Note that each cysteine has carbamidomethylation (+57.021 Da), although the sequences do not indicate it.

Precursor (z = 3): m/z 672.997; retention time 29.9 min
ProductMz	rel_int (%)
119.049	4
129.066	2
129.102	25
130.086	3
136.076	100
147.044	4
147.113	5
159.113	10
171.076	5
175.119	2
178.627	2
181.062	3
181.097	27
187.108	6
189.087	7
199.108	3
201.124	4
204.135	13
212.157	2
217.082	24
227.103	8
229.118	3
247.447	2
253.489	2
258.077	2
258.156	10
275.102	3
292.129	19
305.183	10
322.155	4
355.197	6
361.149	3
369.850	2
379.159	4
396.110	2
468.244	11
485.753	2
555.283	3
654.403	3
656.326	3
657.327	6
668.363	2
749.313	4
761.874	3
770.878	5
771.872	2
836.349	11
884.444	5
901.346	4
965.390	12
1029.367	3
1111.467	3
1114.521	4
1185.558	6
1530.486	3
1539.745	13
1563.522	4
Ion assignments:
y1	147.113
y2	204.135
y3	305.183
y4	468.244
y6	668.363
y8	884.444
y10	1114.521
y11	1185.558
y12++	657.327
y14	1539.745
b2	292.129
b3	379.159
y1-H2O	129.102
y1-NH3	130.086
y2-NH3	187.108
y14-NH3++	761.874
b2-NH3	275.102
b3-H2O	361.149
internal TS-H2O	171.076
internal TS	189.087
internal PE-CO	199.108
internal TV	201.124
internal SE	217.082
internal PE	227.103
internal PEK	355.197
internal PEKAET	656.326
Y immonium	136.076
Ranking: {"YQSVPEKAETSETVYTGK": "very strong, 99%"}
Molecular formula: C88H137N21O33; Explained intensity: 68%; Order taken from the database: Y1-Q2, P5-E6, E9-T10, S11-E12, T13-V14

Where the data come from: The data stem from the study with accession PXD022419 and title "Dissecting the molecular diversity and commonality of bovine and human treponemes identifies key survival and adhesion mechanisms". Recorded for this sample: organism: Treponema pedis; material: cell pellet. Digest: trypsin. The spectra were recorded on Q Exactive.